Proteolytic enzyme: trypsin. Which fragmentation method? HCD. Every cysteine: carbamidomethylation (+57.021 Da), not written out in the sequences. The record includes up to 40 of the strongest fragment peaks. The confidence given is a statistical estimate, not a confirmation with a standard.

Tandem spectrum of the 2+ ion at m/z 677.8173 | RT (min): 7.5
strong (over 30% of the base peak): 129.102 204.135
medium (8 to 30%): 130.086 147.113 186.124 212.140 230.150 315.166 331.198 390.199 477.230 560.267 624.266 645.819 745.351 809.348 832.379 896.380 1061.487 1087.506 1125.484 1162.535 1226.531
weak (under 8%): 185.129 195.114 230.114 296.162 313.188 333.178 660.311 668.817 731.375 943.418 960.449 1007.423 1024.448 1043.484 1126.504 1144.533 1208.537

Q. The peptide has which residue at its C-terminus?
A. K, that is, lysine.

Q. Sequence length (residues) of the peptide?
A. Its length is 13 residues.

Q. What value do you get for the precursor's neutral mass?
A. The m/z less the proton mass (1.00728), all multiplied by 2, is 1353.620 Da.

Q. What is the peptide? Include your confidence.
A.
1. KTTQSGQM[Oxidation]SGEGK | confident, 99%

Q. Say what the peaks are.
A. y(1) +K = 147.113; y(2) +G = 204.135; y(3) +E = 333.178; y(4) +G = 390.199; y(5) +S = 477.230; y(6) +M[Oxidation] = 624.266; y(8) +GQ = 809.348; y(9) +S = 896.380; y(11) +TQ = 1125.484; y(12) +T = 1226.531; b(2) +KT = 230.150; b(3) +T = 331.198; b(7) = 731.375; y(1)-H2O = 129.102; y(1)-NH3 = 130.086; y(2)-H2O = 186.124; y(3)-H2O = 315.166; y(6)-CH4SO = 560.267; y(8)-CH4SO = 745.351; y(9)-CH4SO = 832.379; y(11)-CH4SO = 1061.487; y(12)-CH4SO = 1162.535; b(2)-H2O = 212.140; b(3)-H2O = 313.188; b(11)-CH4SO = 1087.506; precursor-CH4SO^2 = 645.819; precursor-H2O^2 = 668.817; internal-TQ = 230.114

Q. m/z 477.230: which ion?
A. The m/z 477.230 peak is y(5), meaning the last 5 residues (SGEGK), charge 1+.